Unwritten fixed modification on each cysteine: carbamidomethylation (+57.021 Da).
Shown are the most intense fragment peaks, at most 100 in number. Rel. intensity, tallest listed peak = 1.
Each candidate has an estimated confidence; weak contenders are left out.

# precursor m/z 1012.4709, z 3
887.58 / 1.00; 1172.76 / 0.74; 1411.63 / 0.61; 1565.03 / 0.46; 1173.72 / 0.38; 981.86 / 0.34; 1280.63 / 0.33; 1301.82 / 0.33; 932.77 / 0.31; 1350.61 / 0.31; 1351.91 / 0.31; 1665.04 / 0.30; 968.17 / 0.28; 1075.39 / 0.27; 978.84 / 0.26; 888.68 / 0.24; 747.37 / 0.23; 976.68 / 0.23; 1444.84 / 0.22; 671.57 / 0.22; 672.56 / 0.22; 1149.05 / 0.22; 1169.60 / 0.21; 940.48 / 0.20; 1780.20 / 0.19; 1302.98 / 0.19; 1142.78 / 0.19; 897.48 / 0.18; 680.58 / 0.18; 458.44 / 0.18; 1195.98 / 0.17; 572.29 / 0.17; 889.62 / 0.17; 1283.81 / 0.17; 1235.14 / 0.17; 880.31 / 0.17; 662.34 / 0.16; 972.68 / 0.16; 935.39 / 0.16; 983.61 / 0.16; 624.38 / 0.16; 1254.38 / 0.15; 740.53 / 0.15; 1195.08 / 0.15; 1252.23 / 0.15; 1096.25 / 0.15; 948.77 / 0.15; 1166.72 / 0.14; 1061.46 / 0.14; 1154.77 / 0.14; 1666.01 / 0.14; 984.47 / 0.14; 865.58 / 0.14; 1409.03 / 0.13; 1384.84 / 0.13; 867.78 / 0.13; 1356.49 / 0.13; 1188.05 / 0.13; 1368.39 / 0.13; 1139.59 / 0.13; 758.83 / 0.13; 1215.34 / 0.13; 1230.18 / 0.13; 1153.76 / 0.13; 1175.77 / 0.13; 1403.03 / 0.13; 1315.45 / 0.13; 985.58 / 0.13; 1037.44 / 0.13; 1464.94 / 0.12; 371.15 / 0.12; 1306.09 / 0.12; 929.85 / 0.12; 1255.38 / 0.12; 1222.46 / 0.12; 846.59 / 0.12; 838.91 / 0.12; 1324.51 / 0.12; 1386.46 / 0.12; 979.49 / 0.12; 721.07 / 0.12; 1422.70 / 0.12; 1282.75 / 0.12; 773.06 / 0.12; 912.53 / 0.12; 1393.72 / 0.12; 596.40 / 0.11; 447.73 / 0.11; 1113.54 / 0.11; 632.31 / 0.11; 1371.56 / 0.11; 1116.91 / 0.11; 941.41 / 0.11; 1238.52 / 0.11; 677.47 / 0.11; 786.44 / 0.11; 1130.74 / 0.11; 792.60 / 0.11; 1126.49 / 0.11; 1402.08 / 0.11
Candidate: TLSSSTQASIEIDSLYEGIDFYTSITR plus a calcium ion in place of two protons (+37.947 Da), site not determined
Conf.: high
Neutral mass: 3034.391 Da
Assignments: y7 at 887.58, y10 at 1172.76, y25++ at 1411.63, y10 iso1 at 1173.72, b23++ or y22++ at 1280.63, y11 at 1301.82, b17++ at 932.77, y14 at 1665.04, b20++ at 1075.39, y7 iso1 at 888.68, b10 at 976.68, y11 iso1 at 1302.98, y4-H2O or b5-H2O at 458.44, y11-H2O at 1283.81, y6 at 740.53, y10-H2O at 1154.77, y14 iso1 at 1666.01, y21++ or b22++ at 1230.18, b24-H2O++ or y23-H2O++ at 1315.45, y12 at 1464.94, b9-NH3 at 846.59, y23++ or b24++ at 1324.51, a7 or b13-H2O++ at 677.47, b15++ at 786.44, y19++ at 1130.74

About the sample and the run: The sample originates from Ovis aries. The digesting enzyme was trypsin. The instrument in this experiment was LTQ Orbitrap Velos. MS2 resolution: low (0.5 m/z tolerance).